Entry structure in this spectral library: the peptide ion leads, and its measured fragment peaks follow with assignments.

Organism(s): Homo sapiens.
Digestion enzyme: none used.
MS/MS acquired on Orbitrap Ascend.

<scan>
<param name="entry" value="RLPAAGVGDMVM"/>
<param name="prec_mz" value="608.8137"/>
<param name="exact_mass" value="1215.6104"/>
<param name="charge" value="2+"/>
<MZ>1215.673 1067.569 1039.574 989.427 983.489 982.483 968.499 940.508 885.534 860.502 837.459 819.421 818.419 791.422 720.353 687.394 665.412 637.417 599.828 599.314 566.340 542.770 509.321 442.271 441.781 438.283 343.198 333.209 249.127 243.135 233.166 233.150 221.085 217.082 199.181 184.074 150.059 136.076 133.032 120.081</MZ>
<RelativeIntensity>11 19 6 6 7 3 89 3 6 4 100 10 3 4 7 6 12 4 3 3 8 3 5 3 4 3 4 4 8 4 4 4 4 4 4 3 8 14 3 6</RelativeIntensity>
<ion>"" "b11" "a11" "" "" "" "b10" "a10" "" "" "b9" "" "" "" "" "" "b7" "a7" "" "" "b6" "" "b5" "" "" "b4" "" "b7^2" "y2" "" "" "" "" "" "" "" "y1" "" "" ""</ion>
</scan>
How sure: almost certain

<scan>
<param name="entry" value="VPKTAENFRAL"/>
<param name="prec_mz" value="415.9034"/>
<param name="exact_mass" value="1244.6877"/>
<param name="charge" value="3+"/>
<MZ>1146.628 1128.615 1049.578 921.481 903.468 820.430 717.397 620.351 602.332 587.352 525.290 506.308 483.135 448.775 406.737 405.259 399.222 381.155 371.228 363.144 352.180 345.976 345.171 334.186 257.197 241.068 229.155 226.155 223.108 215.139 177.112 170.118 159.065 136.076 135.036 133.086 132.102 130.098 120.081 110.071</MZ>
<RelativeIntensity>59 23 13 100 17 24 14 11 21 26 22 10 24 41 11 19 10 12 55 11 17 10 11 16 44 19 22 25 27 27 18 19 14 24 11 35 24 26 17 10</RelativeIntensity>
<ion>"y10" "y10-H2O" "y9" "y8" "y8-H2O" "y7" "" "y5" "" "" "y9^2" "y4" "" "" "" "" "" "" "" "" "" "" "" "" "" "" "" "" "" "" "" "" "" "" "" "" "y1" "" "imm(F)" ""</ion>
</scan>
How sure: almost certain

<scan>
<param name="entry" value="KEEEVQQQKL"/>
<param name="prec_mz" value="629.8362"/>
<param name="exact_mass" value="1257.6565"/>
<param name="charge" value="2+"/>
<MZ>1305.707 1258.666 1241.642 1239.750 1131.583 1130.566 1001.530 999.479 871.416 809.556 743.440 743.359 726.330 694.276 644.377 620.832 615.299 611.324 589.614 584.231 573.297 572.330 564.290 559.773 558.269 522.284 516.316 484.236 431.017 388.258 351.169 260.197 240.135 212.103 195.113 136.076 129.102</MZ>
<RelativeIntensity>4 100 15 1 2 6 3 6 2 1 2 3 1 1 1 1 3 1 1 1 4 5 1 1 1 1 1 1 1 1 1 4 5 1 1 1 10</RelativeIntensity>
<ion>"" "precursor" "" "" "" "y9" "y8" "b8" "b7" "" "y6" "b6" "b6-NH3" "" "y5" "precursor-H2O^2" "b5" "" "" "" "" "" "b9^2" "" "" "" "y4" "" "" "y3" "" "y2" "b2-H2O" "" "" "" ""</ion>
</scan>
How sure: almost certain